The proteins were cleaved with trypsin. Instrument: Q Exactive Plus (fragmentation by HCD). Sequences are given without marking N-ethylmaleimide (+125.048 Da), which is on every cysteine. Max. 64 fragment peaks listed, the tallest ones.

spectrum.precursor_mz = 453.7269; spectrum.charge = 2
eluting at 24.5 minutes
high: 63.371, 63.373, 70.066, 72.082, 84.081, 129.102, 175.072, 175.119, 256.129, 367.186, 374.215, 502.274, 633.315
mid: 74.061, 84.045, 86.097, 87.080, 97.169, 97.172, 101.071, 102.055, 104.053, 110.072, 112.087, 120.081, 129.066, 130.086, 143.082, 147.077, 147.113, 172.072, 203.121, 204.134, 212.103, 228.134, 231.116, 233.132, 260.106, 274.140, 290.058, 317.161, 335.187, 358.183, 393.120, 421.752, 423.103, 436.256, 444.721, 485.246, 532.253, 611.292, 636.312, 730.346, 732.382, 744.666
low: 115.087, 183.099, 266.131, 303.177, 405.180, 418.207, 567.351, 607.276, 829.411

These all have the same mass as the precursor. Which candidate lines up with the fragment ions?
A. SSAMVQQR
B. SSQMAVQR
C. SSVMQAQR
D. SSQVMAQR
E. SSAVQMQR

Select C (SSVMQAQR). b and y ions matched: 4 for A, 4 for B, 10 for C, 5 for D and 4 for E.

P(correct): 99%
Labelled peaks:
Imm-V	72.08
Imm-Q-NH3	84.05
Imm-Q	101.07
Imm-M	104.05
Imm-R-NH3	112.09
a2+	147.08
b2+	175.07
y1+	175.12
internal VM-CO	203.12
internal VM	231.12
b3-H2O+	256.13
internal MQ	260.11
b3+	274.14
y2+	303.18
y5++	317.16
y6-NH3++	358.18
y3+	374.22
b4+	405.18
precursor-H2O++	444.72
y4-NH3+	485.25
y4+	502.27
y5+	633.32
y6+	732.38